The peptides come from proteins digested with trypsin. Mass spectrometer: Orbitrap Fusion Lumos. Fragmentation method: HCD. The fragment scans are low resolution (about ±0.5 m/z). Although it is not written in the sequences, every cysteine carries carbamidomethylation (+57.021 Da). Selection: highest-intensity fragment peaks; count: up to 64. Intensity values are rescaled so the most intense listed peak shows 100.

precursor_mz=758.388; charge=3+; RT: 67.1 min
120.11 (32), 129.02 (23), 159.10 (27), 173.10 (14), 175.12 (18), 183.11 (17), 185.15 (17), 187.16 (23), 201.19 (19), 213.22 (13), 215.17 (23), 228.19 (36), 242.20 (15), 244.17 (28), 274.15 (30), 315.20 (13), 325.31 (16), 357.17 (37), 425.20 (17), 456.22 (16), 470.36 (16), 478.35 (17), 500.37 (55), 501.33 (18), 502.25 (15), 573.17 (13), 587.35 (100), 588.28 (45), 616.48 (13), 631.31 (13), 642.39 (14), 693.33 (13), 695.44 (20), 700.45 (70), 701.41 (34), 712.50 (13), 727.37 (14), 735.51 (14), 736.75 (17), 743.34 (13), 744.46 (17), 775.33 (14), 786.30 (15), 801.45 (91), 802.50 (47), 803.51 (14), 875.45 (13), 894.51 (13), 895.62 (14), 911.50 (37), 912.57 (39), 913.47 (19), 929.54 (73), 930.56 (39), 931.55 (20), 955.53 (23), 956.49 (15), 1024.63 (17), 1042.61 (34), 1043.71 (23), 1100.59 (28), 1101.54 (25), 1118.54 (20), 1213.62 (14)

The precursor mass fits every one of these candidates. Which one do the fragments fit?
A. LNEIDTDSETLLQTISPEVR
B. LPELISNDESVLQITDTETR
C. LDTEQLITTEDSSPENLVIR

Answer A: LNEIDTDSETLLQTISPEVR. Looking at matched b and y ions, we get 14 for A, 2 for B and 5 for C.

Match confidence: high, 99%
Identified fragments:
- y1, 175.12
- b2, 228.19
- y2, 274.15
- b3, 357.17
- b4, 470.36
- y4, 500.37
- y4 iso1, 501.33
- y5, 587.35
- y5 iso1, 588.28
- b11^2, 616.48
- y12^2, 693.33
- y6, 700.45
- y6 iso1, 701.41
- b13^2 or y13^2, 736.75
- y7, 801.45
- y7 iso1, 802.50
- y8-18, 911.50
- y8, 929.54
- y8 iso1, 930.56
- y9-18, 1024.63
- y9, 1042.61
- y9 iso1, 1043.71
- b10, 1118.54
- b11-18, 1213.62